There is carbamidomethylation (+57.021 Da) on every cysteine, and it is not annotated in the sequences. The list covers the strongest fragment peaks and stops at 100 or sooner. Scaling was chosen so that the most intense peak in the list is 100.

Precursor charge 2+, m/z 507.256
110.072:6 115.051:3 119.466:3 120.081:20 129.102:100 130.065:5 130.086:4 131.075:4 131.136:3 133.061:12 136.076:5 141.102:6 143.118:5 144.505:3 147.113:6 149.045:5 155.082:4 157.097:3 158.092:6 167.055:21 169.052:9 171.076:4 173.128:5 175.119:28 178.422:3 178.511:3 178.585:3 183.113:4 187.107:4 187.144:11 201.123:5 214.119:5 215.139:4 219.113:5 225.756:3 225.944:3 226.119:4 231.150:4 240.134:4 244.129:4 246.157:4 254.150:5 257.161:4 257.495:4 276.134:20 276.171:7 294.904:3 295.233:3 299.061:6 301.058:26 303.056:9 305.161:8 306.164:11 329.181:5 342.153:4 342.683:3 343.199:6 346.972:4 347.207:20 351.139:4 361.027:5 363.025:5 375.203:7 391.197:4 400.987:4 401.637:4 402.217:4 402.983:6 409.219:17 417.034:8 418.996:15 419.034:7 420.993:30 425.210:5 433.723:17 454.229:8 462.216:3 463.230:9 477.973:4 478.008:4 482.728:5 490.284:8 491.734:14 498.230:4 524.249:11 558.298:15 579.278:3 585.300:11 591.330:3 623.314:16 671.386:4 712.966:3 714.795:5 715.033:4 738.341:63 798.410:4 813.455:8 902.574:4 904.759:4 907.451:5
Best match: FKDVDYAR, probability 0.99
Modified residues: none
Formula: C46H68N12O14
Calculated monoisotopic mass: 1012.4978 Da
Bond coverage: 7 of 7
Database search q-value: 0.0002
Taxon: Phaffia rhodozyma
Precursor neutral mass: 1012.497 Da
Residues whose order the peaks leave open: none
Assigned peaks: y6 738.34, y1 175.12, Imm-F 120.08, y3 409.22, y7²⁺ 433.72, y5 623.31, y4 524.25, b2 276.17, y1-NH3 158.09, int KDV 343.20, Imm-Y 136.08, y7-NH3²⁺ 425.21, b3 391.20, y2 246.16

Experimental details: This sample is of Phaffia rhodozyma origin. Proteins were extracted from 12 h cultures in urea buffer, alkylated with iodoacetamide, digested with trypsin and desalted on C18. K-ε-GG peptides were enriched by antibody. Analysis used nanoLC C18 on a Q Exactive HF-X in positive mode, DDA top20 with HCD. Conditions of this sample: strain: CBS 6938; genotype: wild type; material: cells; time: 12 h culture; extract: K-ε-GG ubiquitin remnant peptide enrichment. Proteolytic enzyme: trypsin. Instrument: Q Exactive HF-X (fragmentation by HCD).